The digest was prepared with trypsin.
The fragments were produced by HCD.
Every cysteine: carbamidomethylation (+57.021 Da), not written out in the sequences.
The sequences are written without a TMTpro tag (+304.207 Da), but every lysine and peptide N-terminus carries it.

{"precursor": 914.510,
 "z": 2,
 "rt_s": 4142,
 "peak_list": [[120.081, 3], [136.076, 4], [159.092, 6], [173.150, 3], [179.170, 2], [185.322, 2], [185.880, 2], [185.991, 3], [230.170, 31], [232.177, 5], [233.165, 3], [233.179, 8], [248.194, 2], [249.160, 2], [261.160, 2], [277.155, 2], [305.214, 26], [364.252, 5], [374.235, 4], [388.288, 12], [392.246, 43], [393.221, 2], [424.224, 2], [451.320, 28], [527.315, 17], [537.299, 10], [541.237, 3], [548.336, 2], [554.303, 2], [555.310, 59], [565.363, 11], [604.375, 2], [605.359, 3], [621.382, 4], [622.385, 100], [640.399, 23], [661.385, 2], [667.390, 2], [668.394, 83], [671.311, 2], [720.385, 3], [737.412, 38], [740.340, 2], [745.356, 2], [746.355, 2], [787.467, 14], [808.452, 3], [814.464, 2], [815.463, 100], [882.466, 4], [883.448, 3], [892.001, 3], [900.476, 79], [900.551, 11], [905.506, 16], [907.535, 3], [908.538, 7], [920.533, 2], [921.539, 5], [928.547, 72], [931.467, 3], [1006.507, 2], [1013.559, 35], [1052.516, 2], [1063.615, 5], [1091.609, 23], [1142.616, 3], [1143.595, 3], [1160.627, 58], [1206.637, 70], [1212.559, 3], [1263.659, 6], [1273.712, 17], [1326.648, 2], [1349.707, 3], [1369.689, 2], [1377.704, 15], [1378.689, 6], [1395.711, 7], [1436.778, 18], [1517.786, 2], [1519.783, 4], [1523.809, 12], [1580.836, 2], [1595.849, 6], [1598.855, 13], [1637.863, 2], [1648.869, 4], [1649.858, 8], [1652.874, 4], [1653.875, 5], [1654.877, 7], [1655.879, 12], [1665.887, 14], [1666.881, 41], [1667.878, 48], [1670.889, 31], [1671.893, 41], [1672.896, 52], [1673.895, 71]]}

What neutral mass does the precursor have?
The m/z less the proton mass (1.00728), all multiplied by 2, is 1827.005 Da.

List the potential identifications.
SYIFIYDGNK [confident]

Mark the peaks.
451.320 y1; 565.363 y2; 622.385 y3; 737.412 y4; 900.476 y5; 1013.559 y6; 1160.627 y7; 1273.712 y8; 1436.778 y9; 392.246 b1; 555.310 b2; 668.394 b3; 815.463 b4; 928.547 b5; 1091.609 b6; 1206.637 b7; 1263.659 b8; 1377.704 b9; 548.336 y2-NH3; 604.375 y3-H2O; 605.359 y3-NH3; 720.385 y4-NH3; 882.466 y5-H2O; 883.448 y5-NH3; 1142.616 y7-H2O; 1143.595 y7-NH3; 537.299 b2-H2O; 364.252 a1; 527.315 a2; 640.399 a3; 787.467 a4; 900.551 a5; 1063.615 a6; 1349.707 a9; 905.506 precursor-H2O++; 233.165 int(IF-CO); 249.160 int(YI-CO); 261.160 int(IF); 277.155 int(YI); 424.224 int(YIF); 120.081 imm F; 136.076 imm Y; 305.214 tag ion